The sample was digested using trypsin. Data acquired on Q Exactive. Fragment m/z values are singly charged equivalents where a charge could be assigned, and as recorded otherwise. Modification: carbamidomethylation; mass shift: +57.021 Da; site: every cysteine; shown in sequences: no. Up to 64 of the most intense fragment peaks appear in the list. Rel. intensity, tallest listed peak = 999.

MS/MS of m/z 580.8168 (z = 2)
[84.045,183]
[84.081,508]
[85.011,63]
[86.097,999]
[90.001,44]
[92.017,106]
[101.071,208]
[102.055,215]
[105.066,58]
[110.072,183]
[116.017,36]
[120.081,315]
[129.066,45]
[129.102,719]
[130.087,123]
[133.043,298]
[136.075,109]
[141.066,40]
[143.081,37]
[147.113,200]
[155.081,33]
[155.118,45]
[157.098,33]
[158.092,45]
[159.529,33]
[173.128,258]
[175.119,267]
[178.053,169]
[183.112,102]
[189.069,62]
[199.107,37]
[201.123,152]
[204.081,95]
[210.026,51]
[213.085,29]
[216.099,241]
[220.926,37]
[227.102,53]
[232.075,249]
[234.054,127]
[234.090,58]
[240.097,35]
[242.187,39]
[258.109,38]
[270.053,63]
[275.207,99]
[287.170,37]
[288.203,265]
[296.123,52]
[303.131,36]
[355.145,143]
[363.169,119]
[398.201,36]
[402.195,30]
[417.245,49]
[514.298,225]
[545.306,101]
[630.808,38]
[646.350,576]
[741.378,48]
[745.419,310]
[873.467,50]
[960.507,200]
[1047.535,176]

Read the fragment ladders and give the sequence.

The precursor is at m/z 580.8168, its charge is 2+, and its neutral mass is 1159.619 Da.

Beginning at water plus a proton (19.018), read the y ions from the C-terminus:
y1 175.119: +156.101 = R
y2 288.203: +113.084 = L/I
y3 417.245: +129.042 = E
y4 545.306: +128.061 = Q
y5 646.350: +101.044 = T
y6 745.419: +99.069 = V
y7 873.467: +128.048 = Q
y8 960.507: +87.040 = S
y9 1047.535: +87.028 = S
From the last y ion to the whole peptide (MH+): 113.09 = L/I

The assignment is LSSQVTQELR, and calculation gives its mass as 1159.620 Da. These steps cannot tell L from I.

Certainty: confident
Fragment annotation:
Imm-E-18 84.045
Imm-L/I 86.097
Imm-Q 101.071
Imm-E 102.055
y1-17 158.092
a2 173.128
y1 175.119
b2-18 183.112
b2 201.123
y2 288.203
internal SSQ 303.131
b4-18 398.201
internal SSQV 402.195
y3 417.245
y4 545.306
y5 646.350
y6 745.419
y7 873.467
y8 960.507
y9 1047.535